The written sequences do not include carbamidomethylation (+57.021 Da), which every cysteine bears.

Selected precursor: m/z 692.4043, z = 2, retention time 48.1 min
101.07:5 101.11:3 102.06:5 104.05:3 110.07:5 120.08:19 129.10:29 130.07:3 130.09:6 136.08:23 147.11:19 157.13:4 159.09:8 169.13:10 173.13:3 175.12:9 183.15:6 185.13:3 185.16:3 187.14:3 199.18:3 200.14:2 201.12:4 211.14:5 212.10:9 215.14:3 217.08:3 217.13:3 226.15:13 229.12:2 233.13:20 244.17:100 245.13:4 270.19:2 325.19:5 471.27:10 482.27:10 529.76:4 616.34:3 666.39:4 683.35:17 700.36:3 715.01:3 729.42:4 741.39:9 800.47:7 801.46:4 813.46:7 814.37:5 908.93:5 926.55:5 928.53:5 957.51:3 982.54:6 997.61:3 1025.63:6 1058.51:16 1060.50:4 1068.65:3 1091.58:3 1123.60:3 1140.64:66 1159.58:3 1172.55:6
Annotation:
| m/z | ion |
|---|---|
| 147.11 | y1 +K |
| 244.17 | y2 +P |
| 270.19 | b2 +RL |
| 482.27 | b4 +PD |
| 666.39 | b6 +AI |
| 813.46 | b7 +F |
| 926.55 | b8 +I |
| 1140.64 | b10 +VD |
| 129.10 | y1-H2O |
| 130.09 | y1-NH3 |
| 226.15 | y2-H2O |
| 325.19 | b6-NH3++ |
| 157.13 | internal-AI-CO |
| 183.15 | internal-LP-CO |
| 185.13 | internal-AI |
| 211.14 | internal-LP |
| 101.11 | immonium K |
| 120.08 | immonium F |
Putative peptide: RLPDAIFIVDPK
Probability: 0.50
Other possibilities: RIPDAIFIVDPK (0.50)
The I/L forms fit the peaks equally well.
Observed mass: 1382.794 Da

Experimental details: The digesting enzyme was trypsin.